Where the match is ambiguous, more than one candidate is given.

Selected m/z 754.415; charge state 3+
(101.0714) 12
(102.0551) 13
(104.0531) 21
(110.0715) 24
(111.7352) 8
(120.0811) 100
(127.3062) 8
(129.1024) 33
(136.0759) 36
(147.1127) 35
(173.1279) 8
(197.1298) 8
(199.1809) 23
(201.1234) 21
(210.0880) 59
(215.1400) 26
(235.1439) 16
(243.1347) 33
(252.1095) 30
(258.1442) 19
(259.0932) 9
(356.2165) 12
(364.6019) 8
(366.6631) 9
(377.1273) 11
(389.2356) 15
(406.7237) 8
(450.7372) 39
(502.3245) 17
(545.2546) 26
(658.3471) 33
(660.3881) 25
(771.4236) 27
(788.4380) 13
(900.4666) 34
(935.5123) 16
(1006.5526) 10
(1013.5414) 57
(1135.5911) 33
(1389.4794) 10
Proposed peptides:
1. NHVGHIIELIEAFQSALIEK - 99%
Modified residues: none
Elemental formula: C103H165N27O30
Theoretical neutral mass: 2260.2216 Da
Bonds covered: 14 of 19
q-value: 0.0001
Protein match: Argininosuccinate lyase (argH, O34858)
Protein positions: 123-142
Species: Bacillus subtilis
Measured neutral mass: 2260.223 Da
Order taken from the database: N1-H2, V3-H5, S15-A16, I18-E19
Fragment assignments: 101.07 -> imm Q; 102.06 -> imm E; 110.07 -> imm H; 120.08 -> imm F; 129.10 -> y1-H2O; 147.11 -> y1; 215.14 -> internal IE-CO; 243.13 -> internal IE; 252.11 -> b2; 258.14 -> y2-H2O; 356.22 -> internal IIE; 389.24 -> y3; 450.74 -> b8^2+; 502.32 -> y4; 545.25 -> b5; 658.35 -> b6; 660.39 -> y6; 771.42 -> b7; 788.44 -> y7; 900.47 -> b8; 935.51 -> y8; 1006.55 -> y9; 1013.54 -> b9; 1135.59 -> y10

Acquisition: Organism: Bacillus subtilis subsp. subtilis str. 168. The study maps protein–protein interactions in Bacillus subtilis by combining in-cell crosslinking MS, co-fractionation MS and AlphaFold-Multimer structure prediction. In this co-fractionation dataset, lysates of cells crosslinked in vivo with DSSO and of untreated cells (three replicates each) were separated by size exclusion chromatography and fractions analysed by label-free LC-MS/MS to compare co-elution profiles. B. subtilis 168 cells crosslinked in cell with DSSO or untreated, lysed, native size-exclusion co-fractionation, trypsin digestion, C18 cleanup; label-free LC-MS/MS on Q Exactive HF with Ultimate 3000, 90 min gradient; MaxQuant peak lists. The protein sample was treated with trypsin for digestion.